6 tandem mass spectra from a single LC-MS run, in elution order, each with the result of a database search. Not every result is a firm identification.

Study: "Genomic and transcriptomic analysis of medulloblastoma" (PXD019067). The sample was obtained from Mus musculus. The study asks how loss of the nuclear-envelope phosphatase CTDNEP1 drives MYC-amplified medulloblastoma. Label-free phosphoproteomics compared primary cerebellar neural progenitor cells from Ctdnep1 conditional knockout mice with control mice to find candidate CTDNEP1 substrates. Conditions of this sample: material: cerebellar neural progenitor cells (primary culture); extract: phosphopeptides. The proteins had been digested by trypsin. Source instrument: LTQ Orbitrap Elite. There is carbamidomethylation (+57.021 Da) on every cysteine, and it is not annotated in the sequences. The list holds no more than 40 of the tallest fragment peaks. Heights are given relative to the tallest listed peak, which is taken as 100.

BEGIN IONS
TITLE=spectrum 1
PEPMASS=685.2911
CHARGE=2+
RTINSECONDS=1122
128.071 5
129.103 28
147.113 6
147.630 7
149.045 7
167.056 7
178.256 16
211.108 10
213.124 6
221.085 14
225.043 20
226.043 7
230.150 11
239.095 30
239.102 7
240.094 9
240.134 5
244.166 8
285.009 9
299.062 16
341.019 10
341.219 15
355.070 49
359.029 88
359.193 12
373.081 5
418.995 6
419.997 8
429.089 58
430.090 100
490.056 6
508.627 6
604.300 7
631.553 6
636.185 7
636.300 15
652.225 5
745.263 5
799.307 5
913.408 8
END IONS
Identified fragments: {"147.113": "y(1) +K", "799.307": "y(7)", "230.150": "b(2) +TK", "359.193": "b(3) +E", "129.103": "y(1)-H2O", "913.408": "y(9)-H3PO4", "213.124": "b(2)-NH3", "636.300": "p-H3PO4++"}
Assignment: TKEPDS[Phospho]PSM[Oxidation]PGK
Confidence: 50%
Runners-up: TKEPDSPS[Phospho]M[Oxidation]PGK (35%)

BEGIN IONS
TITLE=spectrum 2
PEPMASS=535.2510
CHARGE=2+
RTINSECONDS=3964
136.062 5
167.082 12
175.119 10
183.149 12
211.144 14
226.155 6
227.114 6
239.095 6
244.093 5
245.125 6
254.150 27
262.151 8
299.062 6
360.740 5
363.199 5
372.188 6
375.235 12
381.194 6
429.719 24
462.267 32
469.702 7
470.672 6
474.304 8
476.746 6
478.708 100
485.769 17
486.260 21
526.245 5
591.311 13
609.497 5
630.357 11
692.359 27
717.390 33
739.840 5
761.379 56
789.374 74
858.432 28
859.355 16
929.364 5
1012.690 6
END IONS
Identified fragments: {"175.119": "y(1) +R", "262.151": "y(2) +S", "375.235": "y(3) +L", "462.267": "y(4) +S", "591.311": "y(5) +E", "692.359": "y(6) +T", "859.355": "y(7) +S[Phospho]", "478.708": "y(8)++ +P", "211.144": "b(2) +LP", "245.125": "y(2)-NH3", "761.379": "y(7)-H3PO4", "381.194": "y(7)-H3PO4++", "858.432": "y(8)-H3PO4", "429.719": "y(8)-H3PO4++", "469.702": "y(8)-H2O++", "183.149": "a(2)", "486.260": "p-H3PO4++", "526.245": "p-H2O++"}
Assignment: LPS[Phospho]TESLSR
Confidence: 98%
Chemical formula: C41H73N12O19P
Calculated mass: 1068.4853 Da
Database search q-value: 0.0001

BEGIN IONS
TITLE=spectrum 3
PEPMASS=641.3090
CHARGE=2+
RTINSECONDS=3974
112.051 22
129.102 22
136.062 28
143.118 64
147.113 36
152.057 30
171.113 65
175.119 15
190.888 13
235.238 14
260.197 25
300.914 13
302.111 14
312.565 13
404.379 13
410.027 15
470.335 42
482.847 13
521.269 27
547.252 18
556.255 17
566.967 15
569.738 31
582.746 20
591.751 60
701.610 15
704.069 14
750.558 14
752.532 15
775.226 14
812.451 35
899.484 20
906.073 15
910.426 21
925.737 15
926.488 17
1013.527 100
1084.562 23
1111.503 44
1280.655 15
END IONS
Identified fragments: {"147.113": "y(1) +K", "260.197": "y(2) +L", "470.335": "y(4) +PL", "910.426": "y(8)", "1111.503": "y(11) +GGS", "556.255": "y(11)++", "171.113": "b(2) +VA", "129.102": "y(1)-H2O", "812.451": "y(8)-H3PO4", "899.484": "y(9)-H3PO4", "1013.527": "y(11)-H3PO4", "547.252": "y(11)-H2O++", "1084.562": "y(12)-H3PO4", "143.118": "a(2)"}
Assignment: VAGGSGSES[Phospho]PLLK
Confidence: 75%
Runners-up: VAGGSGS[Phospho]ESPLLK (20%)

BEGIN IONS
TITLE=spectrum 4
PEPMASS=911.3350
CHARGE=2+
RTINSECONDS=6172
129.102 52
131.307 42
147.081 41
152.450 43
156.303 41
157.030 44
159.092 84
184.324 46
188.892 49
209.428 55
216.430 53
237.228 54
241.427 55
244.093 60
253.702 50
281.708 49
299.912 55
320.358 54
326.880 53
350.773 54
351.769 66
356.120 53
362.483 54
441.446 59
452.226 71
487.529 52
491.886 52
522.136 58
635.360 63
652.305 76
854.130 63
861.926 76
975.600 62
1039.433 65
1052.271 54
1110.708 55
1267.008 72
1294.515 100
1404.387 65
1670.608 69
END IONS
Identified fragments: {"452.226": "y(4)", "652.305": "y(6) +EA", "1039.433": "y(9) +EEE", "244.093": "b(2) +DQ", "1294.515": "y(12)-H3PO4", "159.092": "Imm-W"}
Assignment: DQWGS[Phospho]EEEEEAGGYR
Confidence: 90%
Chemical formula: C72H101N20O34P
Calculated mass: 1820.6527 Da
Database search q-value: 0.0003

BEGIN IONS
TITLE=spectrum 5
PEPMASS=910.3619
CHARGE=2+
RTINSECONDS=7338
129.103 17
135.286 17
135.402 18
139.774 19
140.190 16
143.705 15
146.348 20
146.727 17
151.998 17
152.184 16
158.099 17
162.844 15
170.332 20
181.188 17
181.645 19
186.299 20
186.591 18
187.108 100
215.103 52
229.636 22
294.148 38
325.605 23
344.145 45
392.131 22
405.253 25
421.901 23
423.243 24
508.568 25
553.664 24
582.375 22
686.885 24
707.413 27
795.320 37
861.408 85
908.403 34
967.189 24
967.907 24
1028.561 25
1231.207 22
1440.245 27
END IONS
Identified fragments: {"294.148": "y(2) +M[Oxidation]K", "795.320": "y(6)", "908.403": "y(7) +I", "215.103": "b(2) +DV", "344.145": "b(3) +E", "129.103": "y(1)-H2O", "187.108": "a(2)"}
Assignment: DVEMGNS[Phospho]VIEENEM[Oxidation]K
Confidence: 90%
Chemical formula: C69H115N18O33PS2
Calculated mass: 1818.7053 Da
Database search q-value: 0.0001

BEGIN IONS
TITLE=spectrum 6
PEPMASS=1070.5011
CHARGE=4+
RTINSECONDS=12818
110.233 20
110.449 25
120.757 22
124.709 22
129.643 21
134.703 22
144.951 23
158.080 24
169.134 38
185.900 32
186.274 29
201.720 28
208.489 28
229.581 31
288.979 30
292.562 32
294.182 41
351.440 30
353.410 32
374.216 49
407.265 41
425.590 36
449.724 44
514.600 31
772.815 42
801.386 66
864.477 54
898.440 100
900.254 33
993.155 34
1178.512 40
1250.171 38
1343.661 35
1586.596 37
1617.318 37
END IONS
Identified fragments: {"374.216": "y(4)", "801.386": "y(8)", "898.440": "y(9) +P", "449.724": "y(9)++", "1178.512": "y(11) +LS[Phospho]", "864.477": "y(17)-H3PO4++", "294.182": "int(PPV)", "407.265": "int(PPVL)"}
Assignment: EASS[Phospho]PPTHIQLQEEM[Oxidation]EPVEGPAPPVLIQLS[Phospho]PPNTDAGAR
Confidence: 45%
Runners-up: EAS[Phospho]SPPTHIQLQEEM[Oxidation]EPVEGPAPPVLIQLS[Phospho]PPNTDAGAR (10%); EASSPPT[Phospho]HIQLQEEM[Oxidation]EPVEGPAPPVLIQLS[Phospho]PPNTDAGAR (5%)